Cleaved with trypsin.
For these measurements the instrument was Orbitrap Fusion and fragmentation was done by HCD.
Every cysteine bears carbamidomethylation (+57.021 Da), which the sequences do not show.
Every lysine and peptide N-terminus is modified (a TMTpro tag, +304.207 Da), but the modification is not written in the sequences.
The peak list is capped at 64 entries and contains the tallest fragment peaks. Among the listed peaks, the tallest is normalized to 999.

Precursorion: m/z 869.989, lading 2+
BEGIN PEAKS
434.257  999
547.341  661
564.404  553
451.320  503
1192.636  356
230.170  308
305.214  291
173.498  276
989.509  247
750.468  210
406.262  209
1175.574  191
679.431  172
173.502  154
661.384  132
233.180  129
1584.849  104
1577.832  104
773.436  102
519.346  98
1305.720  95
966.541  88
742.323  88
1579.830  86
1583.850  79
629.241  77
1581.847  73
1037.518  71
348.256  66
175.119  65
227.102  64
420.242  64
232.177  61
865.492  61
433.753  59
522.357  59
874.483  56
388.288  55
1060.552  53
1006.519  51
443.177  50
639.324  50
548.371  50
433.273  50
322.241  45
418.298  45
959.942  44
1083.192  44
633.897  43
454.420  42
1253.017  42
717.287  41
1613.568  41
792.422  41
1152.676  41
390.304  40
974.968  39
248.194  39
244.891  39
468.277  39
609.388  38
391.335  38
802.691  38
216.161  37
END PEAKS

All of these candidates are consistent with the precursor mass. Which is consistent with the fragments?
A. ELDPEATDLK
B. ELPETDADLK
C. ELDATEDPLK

Choice B (ELPETDADLK). Count the b and y ions that match: 9 for A, 15 for B and 7 for C.

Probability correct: 99%
Fragment assignments: 227.102 (int(PE)), 305.214 (whole tag), 406.262 (a1), 434.257 (b1), 443.177 (int(PETD)), 451.320 (y1), 519.346 (a2), 547.341 (b2), 564.404 (y2), 629.241 (int(PETDAD)), 679.431 (y3), 750.468 (y4), 773.436 (b4), 865.492 (y5), 874.483 (b5), 966.541 (y6), 989.509 (b6), 1060.552 (b7), 1175.574 (b8), 1192.636 (y8), 1305.720 (y9)